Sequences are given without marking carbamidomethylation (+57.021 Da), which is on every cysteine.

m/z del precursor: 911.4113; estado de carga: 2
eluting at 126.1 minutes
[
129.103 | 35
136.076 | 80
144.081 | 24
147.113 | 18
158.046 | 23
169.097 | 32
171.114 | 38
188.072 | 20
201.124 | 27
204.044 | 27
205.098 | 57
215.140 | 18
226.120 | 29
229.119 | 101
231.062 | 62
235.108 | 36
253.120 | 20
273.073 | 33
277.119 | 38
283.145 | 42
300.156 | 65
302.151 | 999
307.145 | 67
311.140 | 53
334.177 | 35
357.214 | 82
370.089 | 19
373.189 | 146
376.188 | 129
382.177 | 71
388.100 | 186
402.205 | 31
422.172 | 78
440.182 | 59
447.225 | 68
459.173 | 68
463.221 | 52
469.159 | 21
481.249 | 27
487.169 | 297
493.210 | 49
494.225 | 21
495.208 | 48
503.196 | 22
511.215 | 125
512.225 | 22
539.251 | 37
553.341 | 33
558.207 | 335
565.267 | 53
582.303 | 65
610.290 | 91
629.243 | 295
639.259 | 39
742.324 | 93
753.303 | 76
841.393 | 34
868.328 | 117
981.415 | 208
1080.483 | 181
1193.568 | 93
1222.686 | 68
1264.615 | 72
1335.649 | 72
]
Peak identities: 147.113 y1, 307.145 y2, 495.208 y4, 639.259 y6, 753.303 y7, 868.328 y8, 981.415 y9, 1080.483 y10, 1193.568 y11, 1264.615 y12, 1335.649 y13, 158.046 b1, 273.073 b2, 388.100 b3, 487.169 b4, 558.207 b5, 629.243 b6, 742.324 b7, 841.393 b8, 129.103 y1-H2O, 370.089 b3-H2O, 469.159 b4-H2O, 459.173 a4, 171.114 VA internal, 201.124 ID-CO internal, 229.119 ID internal, 231.062 DD internal
Peptide candidates:
* [+42.0106]-DDDVAALVIDNGSGMCK 99%
Calculated monoisotopic mass: 1820.7921 Da | Error: +8.8 ppm | Share of listed intensity explained: 48% | Cleavages seen: 14 of 16 | Taxon: Nematostella vectensis | Observed mass: 1820.808 Da

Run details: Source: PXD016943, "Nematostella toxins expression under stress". The origin of the sample is Nematostella vectensis. Conditions of this sample: material: whole polyps (3 females pooled); strain: North Carolina population; treatment: control (20 °C, normal conditions). Proteolysis: trypsin. Spectra were acquired by HCD fragmentation; the instrument was Q Exactive.